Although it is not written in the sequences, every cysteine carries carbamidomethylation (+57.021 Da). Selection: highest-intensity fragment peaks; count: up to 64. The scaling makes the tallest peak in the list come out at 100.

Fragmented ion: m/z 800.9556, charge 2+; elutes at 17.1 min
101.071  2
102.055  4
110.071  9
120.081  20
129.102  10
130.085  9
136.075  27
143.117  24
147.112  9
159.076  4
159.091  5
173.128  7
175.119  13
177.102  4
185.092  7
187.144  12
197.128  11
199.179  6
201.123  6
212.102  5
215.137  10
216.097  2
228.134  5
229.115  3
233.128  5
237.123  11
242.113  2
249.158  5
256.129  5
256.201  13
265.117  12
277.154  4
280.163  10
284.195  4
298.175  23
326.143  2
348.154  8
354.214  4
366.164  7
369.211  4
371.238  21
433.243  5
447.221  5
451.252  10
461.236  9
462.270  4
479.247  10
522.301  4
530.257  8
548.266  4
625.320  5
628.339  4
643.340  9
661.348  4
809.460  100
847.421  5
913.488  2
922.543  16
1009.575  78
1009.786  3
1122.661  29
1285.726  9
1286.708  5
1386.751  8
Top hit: ITTYISLPNNIPVR
Match probability: 0.99
Mods: none
Theoretical neutral mass: 1599.8984 Da
Precursor mass error: -1.1 ppm
Backbone bonds with an ion: 8 of 13
From protein: Uncharacterized protein (DDB_G0286269, Q54M12)
Protein positions: 334-347
Measured neutral mass: 1599.897 Da
Fragment ions: 136.075 = Imm-Y, 173.128 = internal IS-CO, 175.119 = y_1, 187.144 = a_2, 197.128 = b_2-H2O, 201.123 = internal IS, 212.102 = internal PN, 215.137 = b_2, 228.134 = internal NI, 237.123 = internal TY-CO, 249.158 = internal YI-CO, 265.117 = internal TY, 277.154 = internal YI, 298.175 = b_3-H2O, 326.143 = internal PNN, 348.154 = internal TTY-H2O, 354.214 = y_3-NH3, 366.164 = internal TTY, 371.238 = y_3, 451.252 = a_4, 461.236 = b_4-H2O, 479.247 = b_4, 661.348 = b_6-H2O, 809.460 = y_7, 922.543 = y_8, 1009.575 = y_9, 1122.661 = y_10, 1285.726 = y_11

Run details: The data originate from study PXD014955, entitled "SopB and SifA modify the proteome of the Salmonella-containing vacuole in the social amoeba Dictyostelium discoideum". Species in the dataset: Dictyostelium discoideum and Salmonella enterica subsp. enterica serovar Typhimurium str. 14028S. Recorded for this sample: fraction: gel slice 6. The sample was digested using trypsin. The instrument in this experiment was Q Exactive; ions were fragmented by HCD.